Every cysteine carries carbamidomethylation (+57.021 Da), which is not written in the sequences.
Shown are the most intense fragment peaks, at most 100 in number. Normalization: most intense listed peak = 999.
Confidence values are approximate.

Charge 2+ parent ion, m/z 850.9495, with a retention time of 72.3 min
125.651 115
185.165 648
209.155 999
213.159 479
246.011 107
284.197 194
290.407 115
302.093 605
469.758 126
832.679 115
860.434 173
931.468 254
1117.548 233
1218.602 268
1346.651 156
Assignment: LVAAGATWADTPTEVAK
How sure: strong, 90%
Modifications: none; Elemental formula: C76H121N19O25; Precursor error: +3.7 ppm; Protein: Oxidoreductase (BSQ49_11200, A0A3Q8CY86); Location: 45-61; Precursor neutral mass: 1699.884 Da; Residues the ladder does not order: L1-V2, G5-A6, D10-K17
Identified fragments: 185.165 (a2) | 213.159 (b2) | 284.197 (b3) | 860.434 (y8) | 931.468 (y9) | 1117.548 (y10) | 1218.602 (y11) | 1346.651 (y13)

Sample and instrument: The sample: organism: Liquorilactobacillus hordei; strain: TMW 1.1822; material: whole culture cells; treatment: none (single culture); time: 10 hour; medium: water kefir medium. The digest was prepared with trypsin. Precursors were fragmented using HCD; instrument: Q Exactive HF.